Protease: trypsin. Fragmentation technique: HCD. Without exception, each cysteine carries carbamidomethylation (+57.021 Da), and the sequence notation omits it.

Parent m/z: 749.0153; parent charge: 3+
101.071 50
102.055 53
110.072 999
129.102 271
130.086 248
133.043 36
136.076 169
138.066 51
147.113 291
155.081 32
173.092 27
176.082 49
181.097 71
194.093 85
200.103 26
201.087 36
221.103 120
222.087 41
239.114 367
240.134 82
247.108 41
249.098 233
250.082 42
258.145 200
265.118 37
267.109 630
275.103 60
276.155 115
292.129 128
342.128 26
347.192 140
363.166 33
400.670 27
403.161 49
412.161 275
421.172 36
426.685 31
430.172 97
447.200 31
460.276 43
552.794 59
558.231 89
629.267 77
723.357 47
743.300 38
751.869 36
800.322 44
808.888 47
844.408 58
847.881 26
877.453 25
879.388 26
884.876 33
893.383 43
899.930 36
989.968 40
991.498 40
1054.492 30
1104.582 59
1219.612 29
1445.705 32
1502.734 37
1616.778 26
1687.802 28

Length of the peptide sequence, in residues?
It has 19 residues.

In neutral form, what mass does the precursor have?
The neutral mass is 2244.024 Da, from (m/z − 1.00728) × 3.

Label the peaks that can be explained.
mz,ion
101.071,imm Q
102.055,imm E
110.072,imm H
129.102,y1-H2O
130.086,y1-NH3
133.043,imm C(cam)
136.076,imm Y
147.113,y1
155.081,int GP
173.092,int AE-CO
200.103,int QA
201.087,int AE
239.114,a2
249.098,b2-H2O
258.145,y2-H2O
267.109,b2
276.155,y2
292.129,int YQ
342.128,int PED
347.192,y3
363.166,int YQA
400.670,b7 2+
403.161,int EYQ-H2O
412.161,b3-H2O
421.172,int EYQ
430.172,b3
460.276,y4
552.794,y9 2+
558.231,b4
629.267,b5
723.357,y12 2+
751.869,y13 2+
808.888,y14 2+
844.408,y15 2+
877.453,y7
884.876,b15-NH3 2+
893.383,b15 2+
899.930,y16-NH3 2+
989.968,y17 2+
991.498,y8
1054.492,y18 2+
1104.582,y9
1219.612,y10
1445.705,y12
1502.734,y13
1616.778,y14
1687.802,y15

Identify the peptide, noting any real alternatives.
1) HEYQANGPEDLNRTCIAEK | 0.99

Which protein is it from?
Destrin (Dstn, Q9R0P5), residues 133 to 151.

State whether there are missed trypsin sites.
1: after R13.

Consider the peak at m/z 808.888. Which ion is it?
m/z 808.888 is identified as y14 2+, representing the last 14 residues (NGPEDLNRTCIAEK), charge 2+.

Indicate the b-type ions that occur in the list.
b2, b3, b4, b5, b7 and b15.